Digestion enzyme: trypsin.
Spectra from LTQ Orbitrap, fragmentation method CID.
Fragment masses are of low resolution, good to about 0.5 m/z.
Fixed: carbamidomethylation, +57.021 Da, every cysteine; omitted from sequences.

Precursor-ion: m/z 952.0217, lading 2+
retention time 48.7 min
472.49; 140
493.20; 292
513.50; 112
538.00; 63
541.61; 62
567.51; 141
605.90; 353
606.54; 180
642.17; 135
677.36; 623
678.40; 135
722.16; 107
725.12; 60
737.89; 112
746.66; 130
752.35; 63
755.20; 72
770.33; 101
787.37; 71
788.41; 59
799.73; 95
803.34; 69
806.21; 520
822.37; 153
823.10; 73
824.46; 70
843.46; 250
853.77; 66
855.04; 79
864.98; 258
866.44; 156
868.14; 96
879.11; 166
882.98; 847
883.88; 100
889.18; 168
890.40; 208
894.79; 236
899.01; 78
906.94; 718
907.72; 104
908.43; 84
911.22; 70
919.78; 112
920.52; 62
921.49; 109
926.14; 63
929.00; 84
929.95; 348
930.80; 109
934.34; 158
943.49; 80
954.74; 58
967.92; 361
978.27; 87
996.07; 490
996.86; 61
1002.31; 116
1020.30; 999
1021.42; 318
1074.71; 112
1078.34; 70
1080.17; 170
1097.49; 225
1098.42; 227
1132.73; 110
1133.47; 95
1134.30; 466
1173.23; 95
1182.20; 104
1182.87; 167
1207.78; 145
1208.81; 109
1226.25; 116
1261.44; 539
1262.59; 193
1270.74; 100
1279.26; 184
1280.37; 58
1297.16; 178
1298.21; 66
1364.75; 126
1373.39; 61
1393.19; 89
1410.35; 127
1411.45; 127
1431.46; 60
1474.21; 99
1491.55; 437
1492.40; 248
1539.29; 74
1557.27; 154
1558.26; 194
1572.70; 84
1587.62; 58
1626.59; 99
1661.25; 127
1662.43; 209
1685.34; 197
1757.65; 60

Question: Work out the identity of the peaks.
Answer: 493.20 y4, 605.90 y5 +L, 677.36 y6 +A, 806.21 y7 +E, 1020.30 y9 +LT, 1133.47 y10 +I, 1261.44 y11 +Q, 1491.55 y13 +TE, 642.17 b6, 770.33 b7 +Q, 1097.49 b10 +ILT, 889.18 y8-18, 1002.31 y9-18, 1373.39 y12-17, 1587.62 y14-17, 752.35 b7-18, 978.27 b9-18, 678.40 y6 M+1, 1021.42 y9 M+1, 1262.59 y11 M+1, 1492.40 y13 M+1

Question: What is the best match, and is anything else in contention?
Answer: {"IQGITEQILTEALM(+15.99)QAK": 0.99}

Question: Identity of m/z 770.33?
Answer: The signal at m/z 770.33 is annotated b7: the first 7 residues (IQGITEQ), charge 1+.

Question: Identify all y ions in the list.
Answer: y4, y5, y6, y7, y9, y10, y11 and y13.

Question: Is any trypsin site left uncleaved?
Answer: Zero.